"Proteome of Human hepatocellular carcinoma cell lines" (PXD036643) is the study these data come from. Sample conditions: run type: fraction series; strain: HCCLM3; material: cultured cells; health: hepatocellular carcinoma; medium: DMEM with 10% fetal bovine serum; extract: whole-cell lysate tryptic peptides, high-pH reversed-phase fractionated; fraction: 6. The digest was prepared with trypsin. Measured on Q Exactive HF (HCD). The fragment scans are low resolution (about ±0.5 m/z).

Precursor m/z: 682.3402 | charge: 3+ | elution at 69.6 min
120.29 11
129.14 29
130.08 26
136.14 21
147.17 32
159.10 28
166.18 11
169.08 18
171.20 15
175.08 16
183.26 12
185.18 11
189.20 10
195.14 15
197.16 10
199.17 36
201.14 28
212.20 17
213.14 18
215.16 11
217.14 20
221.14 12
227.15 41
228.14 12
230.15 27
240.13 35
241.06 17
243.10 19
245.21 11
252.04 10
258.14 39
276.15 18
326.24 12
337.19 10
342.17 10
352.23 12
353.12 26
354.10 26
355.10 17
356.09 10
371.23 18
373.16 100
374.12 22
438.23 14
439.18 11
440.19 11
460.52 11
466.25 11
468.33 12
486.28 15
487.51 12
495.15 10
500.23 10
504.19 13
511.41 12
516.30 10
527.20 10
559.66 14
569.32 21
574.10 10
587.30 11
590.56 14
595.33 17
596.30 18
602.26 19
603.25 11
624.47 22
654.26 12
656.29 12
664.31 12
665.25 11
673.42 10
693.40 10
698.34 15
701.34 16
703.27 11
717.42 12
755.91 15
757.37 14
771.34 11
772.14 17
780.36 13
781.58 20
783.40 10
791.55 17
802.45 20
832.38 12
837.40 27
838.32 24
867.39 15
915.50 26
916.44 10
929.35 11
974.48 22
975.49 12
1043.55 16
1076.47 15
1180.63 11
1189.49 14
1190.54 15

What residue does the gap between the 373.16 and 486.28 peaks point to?
The spacing of 113.12 matches leucine or isoleucine (L/I), whose residue mass is 113.08.

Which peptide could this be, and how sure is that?
QELIEASNWHGFFLPEK [firm]

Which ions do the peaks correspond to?
147.17  y1
159.10  Imm-W
240.13  b2-H2O
258.14  b2
276.15  y2
353.12  b3-H2O
371.23  b3
373.16  y3
374.12  y3 13C
466.25  b4-H2O
486.28  y4
595.33  b5-H2O
771.34  b7
780.36  y6
781.58  y13^2+
837.40  y7
867.39  b8-H2O
974.48  y8
975.49  y8 13C
1190.54  b10-H2O

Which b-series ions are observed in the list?
b2, b3 and b7.